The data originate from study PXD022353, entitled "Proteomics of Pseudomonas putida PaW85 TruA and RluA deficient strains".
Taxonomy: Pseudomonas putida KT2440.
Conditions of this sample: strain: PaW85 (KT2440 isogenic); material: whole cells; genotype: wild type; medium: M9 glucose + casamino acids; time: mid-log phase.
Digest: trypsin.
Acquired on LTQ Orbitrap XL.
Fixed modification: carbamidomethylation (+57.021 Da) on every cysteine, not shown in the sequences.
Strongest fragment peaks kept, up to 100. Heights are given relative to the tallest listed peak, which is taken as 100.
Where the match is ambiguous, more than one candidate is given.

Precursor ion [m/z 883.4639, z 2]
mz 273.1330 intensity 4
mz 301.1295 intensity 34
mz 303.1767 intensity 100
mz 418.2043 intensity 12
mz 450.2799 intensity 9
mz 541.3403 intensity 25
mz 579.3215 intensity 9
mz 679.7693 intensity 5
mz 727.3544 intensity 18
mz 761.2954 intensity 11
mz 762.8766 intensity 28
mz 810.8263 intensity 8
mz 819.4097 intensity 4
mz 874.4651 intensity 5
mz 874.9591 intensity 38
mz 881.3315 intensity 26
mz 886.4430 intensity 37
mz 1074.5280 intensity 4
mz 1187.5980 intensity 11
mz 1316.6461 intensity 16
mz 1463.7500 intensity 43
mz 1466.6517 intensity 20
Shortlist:
1) KLAHELNGELKDDQR (almost certain)
PTMs: none; Formula: C74H124N24O26; Error: +0.8 ppm; Cleavages seen: 8 of 14; From protein: Cell division protein ZipA (zipA, Q88F24); Location: 256-270; Neutral mass: 1764.913 Da; Order not fixed by the main ion series: N7-D12, Q14-R15
Fragment ions:
303.1767,y2
418.2043,y3
1074.5280,y9
1187.5980,y10
1316.6461,y11
727.3544,y12++
762.8766,y13++
819.4097,y14++
450.2799,b4
579.3215,b5
1463.7500,b13
874.4651,parent-H2O++
874.9591,parent-NH3++